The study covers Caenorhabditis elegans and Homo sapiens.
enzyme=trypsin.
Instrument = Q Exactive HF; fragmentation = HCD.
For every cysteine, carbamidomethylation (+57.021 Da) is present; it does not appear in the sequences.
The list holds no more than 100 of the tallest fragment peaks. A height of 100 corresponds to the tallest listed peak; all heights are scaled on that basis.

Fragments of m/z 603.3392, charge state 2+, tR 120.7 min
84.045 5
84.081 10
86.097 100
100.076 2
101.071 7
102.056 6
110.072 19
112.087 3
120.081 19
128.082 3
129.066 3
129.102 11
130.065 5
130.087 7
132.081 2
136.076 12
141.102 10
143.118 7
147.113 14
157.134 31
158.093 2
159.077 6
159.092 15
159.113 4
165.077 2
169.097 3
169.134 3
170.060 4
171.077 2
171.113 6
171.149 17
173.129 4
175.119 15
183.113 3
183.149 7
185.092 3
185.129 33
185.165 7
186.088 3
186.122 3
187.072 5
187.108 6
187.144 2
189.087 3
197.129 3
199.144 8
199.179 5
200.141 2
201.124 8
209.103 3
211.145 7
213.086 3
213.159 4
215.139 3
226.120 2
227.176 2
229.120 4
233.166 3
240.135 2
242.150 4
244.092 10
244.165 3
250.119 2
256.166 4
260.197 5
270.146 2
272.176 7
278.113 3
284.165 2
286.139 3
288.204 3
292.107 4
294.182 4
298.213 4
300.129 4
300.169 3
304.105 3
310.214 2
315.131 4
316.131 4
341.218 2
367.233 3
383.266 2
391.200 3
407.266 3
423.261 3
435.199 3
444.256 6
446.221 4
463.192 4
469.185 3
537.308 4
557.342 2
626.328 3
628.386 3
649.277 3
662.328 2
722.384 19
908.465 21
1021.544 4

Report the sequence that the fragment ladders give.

Neutral precursor mass: 1204.664 Da, from m/z 603.3392 at charge 2+.

y series, read from the C-terminus, beginning at water plus a proton (19.018):
y1 147.113: +128.095 = K
y2 260.197: +113.084 = L/I
y3 423.261: +163.064 = Y
y4 537.308: +114.047 = N
y6 722.384: +185.076 = a gap that fits A + N, or G + Q (order open)
y7 908.465: +186.081 = W
y8 1021.544: +113.079 = L/I
Between the last y ion and the whole peptide (MH+): 184.13 = a gap that fits A + L/I (order open)

b series, N-terminal end first, starting from the mass of a proton (1.007):
b2 185.129: +184.122 = a gap that fits A + L/I (order open)
b3 298.213: +113.084 = L/I

Sequence with mass gaps: <gap 184.122>LW<gap 185.076>NYLK. L stands for leucine or isoleucine, which have the same mass.

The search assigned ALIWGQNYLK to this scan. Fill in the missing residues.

Gap 184.122 -> AL (184.121)
Gap 185.076 -> GQ (185.080)
The peptide's calculated mass is 1204.660 Da.

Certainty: 0.99
Peak identities: imm Q-NH3 (84.05) | imm K-NH3 (84.08) | imm L/I (86.10) | imm Q (101.07) | y1-H2O (129.10) | y1-NH3 (130.09) | imm Y (136.08) | y1 (147.11) | a2 (157.13) | internal GQ-CO (158.09) | imm W (159.09) | b2 (185.13) | internal GQ (186.09) | internal LI-CO (199.18) | internal LI (227.18) | internal NY-CO (250.12) | y2 (260.20) | internal IW-CO (272.18) | internal NY (278.11) | b3 (298.21) | internal GQN (300.13) | internal IW (300.17) | internal NYL (391.20) | y3 (423.26) | y7-NH3^2 (446.22) | internal GQNY (463.19) | y4 (537.31) | y6 (722.38) | y7 (908.47) | y8 (1021.54)